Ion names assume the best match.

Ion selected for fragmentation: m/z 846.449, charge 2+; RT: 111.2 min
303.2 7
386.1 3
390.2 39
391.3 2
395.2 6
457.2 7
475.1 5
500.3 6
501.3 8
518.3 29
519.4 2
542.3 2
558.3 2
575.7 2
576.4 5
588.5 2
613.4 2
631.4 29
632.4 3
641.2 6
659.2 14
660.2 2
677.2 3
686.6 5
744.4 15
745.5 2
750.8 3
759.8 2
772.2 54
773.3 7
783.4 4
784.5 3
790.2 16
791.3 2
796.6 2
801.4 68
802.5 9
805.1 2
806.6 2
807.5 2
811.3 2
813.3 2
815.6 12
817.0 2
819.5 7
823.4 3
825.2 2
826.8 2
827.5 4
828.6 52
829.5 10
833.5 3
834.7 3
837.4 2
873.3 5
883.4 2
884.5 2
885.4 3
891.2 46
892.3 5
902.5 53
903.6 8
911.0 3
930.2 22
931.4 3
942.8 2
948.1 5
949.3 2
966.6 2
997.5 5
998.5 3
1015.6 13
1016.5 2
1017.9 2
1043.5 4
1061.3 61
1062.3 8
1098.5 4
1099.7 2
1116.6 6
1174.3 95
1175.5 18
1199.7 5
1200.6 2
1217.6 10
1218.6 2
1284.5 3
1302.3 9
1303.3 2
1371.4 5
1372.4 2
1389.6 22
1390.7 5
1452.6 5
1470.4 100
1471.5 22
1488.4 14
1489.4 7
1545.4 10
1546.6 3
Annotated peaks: {"390.2": "y4+", "518.3": "y5+", "631.4": "y6+", "744.4": "y7+", "801.4": "y8+", "902.5": "y9+", "1015.6": "y10+", "1116.6": "y11+", "1217.6": "y12+", "475.1": "b4+", "677.2": "b6+", "790.2": "b7+", "891.2": "b8+", "1061.3": "b10+", "1174.3": "b11+", "1302.3": "b12+", "1488.4": "b14+", "1545.4": "b15+", "783.4": "y8-H2O+", "884.5": "y9-H2O+", "885.4": "y9-NH3+", "997.5": "y10-H2O+", "1098.5": "y11-H2O+", "1199.7": "y12-H2O+", "386.1": "b3-H2O+", "457.2": "b4-H2O+", "659.2": "b6-H2O+", "772.2": "b7-H2O+", "873.3": "b8-H2O+", "930.2": "b9-H2O+", "1043.5": "b10-H2O+", "1284.5": "b12-H2O+", "1389.6": "b13+ or y14+", "837.4": "p-H2O++", "391.3": "y4+ isotope", "519.4": "y5+ isotope", "632.4": "y6+ isotope", "660.2": "b6-H2O+ isotope", "745.5": "y7+ isotope", "773.3": "b7-H2O+ isotope", "791.3": "b7+ isotope", "802.5": "y8+ isotope", "892.3": "b8+ isotope", "903.6": "y9+ isotope", "931.4": "b9-H2O+ isotope", "1016.5": "y10+ isotope", "1062.3": "b10+ isotope", "1175.5": "b11+ isotope", "1218.6": "y12+ isotope", "1303.3": "b12+ isotope", "1489.4": "b14+ isotope"}
Candidate sequences: {"(+42.01)-METATTLTGLLQSVGK": "very strong, 99%"}
Formula: C72H126N18O26S
Explained intensity: 69%
Cleavages seen: 11 of 15
Protein match: Oxalate--CoA ligase (KIW84_012863, A0A9D5GWX9)
Residues: 1-16
Protein's organism: Pisum sativum
Neutral mass: 1690.883 Da
Stretches of unproven order: M1-A4, S13-V14

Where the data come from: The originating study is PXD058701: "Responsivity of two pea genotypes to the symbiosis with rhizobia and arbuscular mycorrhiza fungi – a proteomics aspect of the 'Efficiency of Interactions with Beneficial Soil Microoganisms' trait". Biological source: Lathyrus oleraceus. Proteins were cut into peptides with trypsin. Instrument: LTQ Orbitrap (fragmentation by CID). Fragment tolerance: 0.5 m/z.